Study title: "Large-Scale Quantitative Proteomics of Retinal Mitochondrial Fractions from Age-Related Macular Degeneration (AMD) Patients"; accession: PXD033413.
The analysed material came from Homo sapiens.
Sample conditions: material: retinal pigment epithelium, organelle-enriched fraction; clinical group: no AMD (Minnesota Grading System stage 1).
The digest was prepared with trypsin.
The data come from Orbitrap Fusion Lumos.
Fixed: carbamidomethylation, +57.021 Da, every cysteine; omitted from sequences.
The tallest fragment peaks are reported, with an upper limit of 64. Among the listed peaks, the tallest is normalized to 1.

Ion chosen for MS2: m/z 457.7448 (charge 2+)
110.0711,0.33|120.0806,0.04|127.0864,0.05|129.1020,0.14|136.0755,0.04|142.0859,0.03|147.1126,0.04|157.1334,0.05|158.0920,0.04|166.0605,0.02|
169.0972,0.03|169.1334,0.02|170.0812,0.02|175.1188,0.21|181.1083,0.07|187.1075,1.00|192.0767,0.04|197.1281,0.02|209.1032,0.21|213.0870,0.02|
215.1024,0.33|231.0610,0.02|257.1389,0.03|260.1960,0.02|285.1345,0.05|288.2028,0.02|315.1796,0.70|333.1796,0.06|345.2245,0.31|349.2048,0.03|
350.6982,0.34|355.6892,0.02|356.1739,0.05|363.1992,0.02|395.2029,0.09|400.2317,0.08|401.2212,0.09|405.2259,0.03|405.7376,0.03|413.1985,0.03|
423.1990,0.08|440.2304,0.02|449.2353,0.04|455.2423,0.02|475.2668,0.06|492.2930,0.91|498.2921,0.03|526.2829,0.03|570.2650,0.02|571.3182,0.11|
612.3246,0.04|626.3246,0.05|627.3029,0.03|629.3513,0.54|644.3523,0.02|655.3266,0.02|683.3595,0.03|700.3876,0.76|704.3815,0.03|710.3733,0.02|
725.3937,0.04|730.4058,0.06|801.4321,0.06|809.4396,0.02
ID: DVAHFGIR
P(correct): 0.99
Modifications: none
Elemental formula: C41H63N13O11
Matched intensity: 82%
Backbone bonds with an ion: 7 of 7
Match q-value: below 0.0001
Protein: Retinol dehydrogenase 5 (RDH5, Q92781)
Order not shown by the fragments: none
Peak labels: y1 at 175.12 | y2 at 288.20 | y3 at 345.22 | y4 at 492.29 | y5 at 629.35 | y5++ at 315.18 | y6 at 700.39 | y6++ at 350.70 | y7++ at 400.23 | b2 at 215.10 | b4 at 423.20 | b5 at 570.27 | y1-NH3 at 158.09 | y4-NH3 at 475.27 | y5-NH3 at 612.32 | y6-NH3 at 683.36 | a2 at 187.11 | a4 at 395.20 | precursor-NH3++ at 449.24 | int AH-CO at 181.11 | int AH at 209.10 | int HF-CO at 257.14 | int HF at 285.13 | int AHF at 356.17 | int VAHF at 455.24 | imm H at 110.07 | imm F at 120.08